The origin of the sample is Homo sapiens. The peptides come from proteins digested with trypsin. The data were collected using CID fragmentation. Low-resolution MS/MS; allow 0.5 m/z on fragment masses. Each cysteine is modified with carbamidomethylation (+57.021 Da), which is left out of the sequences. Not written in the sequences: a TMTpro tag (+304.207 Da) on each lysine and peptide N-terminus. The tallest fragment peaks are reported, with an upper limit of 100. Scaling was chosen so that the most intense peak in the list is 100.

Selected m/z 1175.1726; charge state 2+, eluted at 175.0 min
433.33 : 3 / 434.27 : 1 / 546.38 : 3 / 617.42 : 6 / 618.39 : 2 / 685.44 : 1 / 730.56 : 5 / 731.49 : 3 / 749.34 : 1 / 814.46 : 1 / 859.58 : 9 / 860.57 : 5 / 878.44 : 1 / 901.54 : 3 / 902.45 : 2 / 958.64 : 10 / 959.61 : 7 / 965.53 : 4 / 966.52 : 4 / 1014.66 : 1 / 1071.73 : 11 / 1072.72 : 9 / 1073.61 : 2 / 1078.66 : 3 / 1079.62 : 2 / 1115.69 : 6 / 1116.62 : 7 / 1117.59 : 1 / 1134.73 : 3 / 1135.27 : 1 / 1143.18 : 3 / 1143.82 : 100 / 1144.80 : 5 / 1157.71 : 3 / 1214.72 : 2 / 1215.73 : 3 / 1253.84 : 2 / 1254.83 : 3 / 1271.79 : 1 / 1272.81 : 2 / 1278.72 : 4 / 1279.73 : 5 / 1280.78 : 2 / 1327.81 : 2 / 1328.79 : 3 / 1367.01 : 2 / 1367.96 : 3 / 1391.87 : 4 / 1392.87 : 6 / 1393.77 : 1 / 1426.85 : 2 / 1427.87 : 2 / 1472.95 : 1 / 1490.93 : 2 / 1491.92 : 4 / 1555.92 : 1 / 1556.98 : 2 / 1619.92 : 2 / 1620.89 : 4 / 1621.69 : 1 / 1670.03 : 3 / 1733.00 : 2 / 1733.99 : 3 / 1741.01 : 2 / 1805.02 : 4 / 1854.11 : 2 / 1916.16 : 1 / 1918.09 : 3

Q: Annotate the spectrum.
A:
m/z 965.53: y9
m/z 1078.66: y10
m/z 1278.72: y12
m/z 1391.87: y13
m/z 433.33: b1
m/z 546.38: b2
m/z 617.42: b3
m/z 730.56: b4
m/z 859.58: b5
m/z 958.64: b6
m/z 1071.73: b7
m/z 1253.84: b9-H2O
m/z 1254.83: b9-NH3
m/z 1367.01: b10-H2O
m/z 1367.96: b10-NH3
m/z 434.27: b1 isotope
m/z 618.39: b3 isotope
m/z 959.61: b6 isotope
m/z 1072.72: b7 isotope
m/z 1079.62: y10 isotope

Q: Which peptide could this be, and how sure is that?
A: {"QLALEVIVTLSETAAAM(+15.99)LR": "very high, 99%"}

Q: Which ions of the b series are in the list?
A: b1, b2, b3, b4, b5, b6 and b7.

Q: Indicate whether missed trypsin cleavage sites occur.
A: No.

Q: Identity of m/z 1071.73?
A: m/z: 1071.73 | Ion: b7 | Description: the first 7 residues (QLALEVI), charge 1+

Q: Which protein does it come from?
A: Importin-5 (IPO5, O00410), residues 277 to 295.